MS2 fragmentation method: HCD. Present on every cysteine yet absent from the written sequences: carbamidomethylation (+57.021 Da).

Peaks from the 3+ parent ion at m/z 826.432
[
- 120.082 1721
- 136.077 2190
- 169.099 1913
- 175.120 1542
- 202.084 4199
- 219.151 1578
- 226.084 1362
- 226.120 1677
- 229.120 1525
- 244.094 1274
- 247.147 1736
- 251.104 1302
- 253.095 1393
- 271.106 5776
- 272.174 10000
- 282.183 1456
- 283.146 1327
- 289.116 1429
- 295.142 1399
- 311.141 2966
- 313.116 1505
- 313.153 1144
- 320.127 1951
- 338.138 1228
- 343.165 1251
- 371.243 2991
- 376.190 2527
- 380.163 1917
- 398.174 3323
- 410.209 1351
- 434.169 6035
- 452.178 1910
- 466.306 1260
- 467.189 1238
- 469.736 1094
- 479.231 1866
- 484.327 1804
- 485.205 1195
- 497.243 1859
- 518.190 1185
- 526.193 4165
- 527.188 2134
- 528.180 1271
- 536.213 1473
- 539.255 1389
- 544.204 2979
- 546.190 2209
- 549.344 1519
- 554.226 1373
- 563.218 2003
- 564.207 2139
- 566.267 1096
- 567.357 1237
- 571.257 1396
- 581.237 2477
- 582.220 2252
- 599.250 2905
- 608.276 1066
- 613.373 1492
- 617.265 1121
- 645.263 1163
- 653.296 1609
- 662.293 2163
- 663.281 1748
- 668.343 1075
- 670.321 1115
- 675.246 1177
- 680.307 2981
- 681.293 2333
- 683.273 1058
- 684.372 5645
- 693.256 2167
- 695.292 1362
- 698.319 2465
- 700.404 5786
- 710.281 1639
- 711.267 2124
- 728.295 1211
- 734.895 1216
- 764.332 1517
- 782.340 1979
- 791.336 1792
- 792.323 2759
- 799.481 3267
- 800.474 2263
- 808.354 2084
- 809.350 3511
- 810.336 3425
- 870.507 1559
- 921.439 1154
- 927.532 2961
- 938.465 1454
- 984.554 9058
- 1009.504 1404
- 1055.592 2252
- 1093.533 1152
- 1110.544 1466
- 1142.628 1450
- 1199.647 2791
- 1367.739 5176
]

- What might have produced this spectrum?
  ENDNAPALLATPAGSAGGAVSELVPR - 0.99

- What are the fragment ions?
  y1 +R	175.12
y2 +P	272.17
y3 +V	371.24
y4 +L	484.33
y5 +E	613.37
y6 +S	700.40
y8 +AV	870.51
y9 +G	927.53
y10 +G	984.55
y11 +A	1055.59
y12 +S	1142.63
y13 +G	1199.65
y15 +PA	1367.74
y15²⁺	684.37
y16²⁺ +T	734.90
b2 +EN	244.09
b5 +DNA	544.20
b9	938.47
b10 +A	1009.50
b11 +T	1110.54
b2-H2O	226.08
b5-H2O	526.19
b8-NH3	808.35
b9-NH3	921.44
b11-NH3	1093.53
int PAG	226.12
int PAL	282.18
int PAGS	313.15
int PALLA	466.31
int PALLAT	567.36

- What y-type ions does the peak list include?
  y1, y2, y3, y4, y5, y6, y8, y9, y10, y11, y12, y13, y15 and y16.

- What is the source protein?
  Protocadherin alpha-12 (PCDHA12, Q9UN75), residues 558 to 583.

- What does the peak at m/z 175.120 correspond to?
  The peak at m/z 175.120 is y1: the last residue (R), charge 1+.

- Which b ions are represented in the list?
  b2, b5, b9, b10 and b11.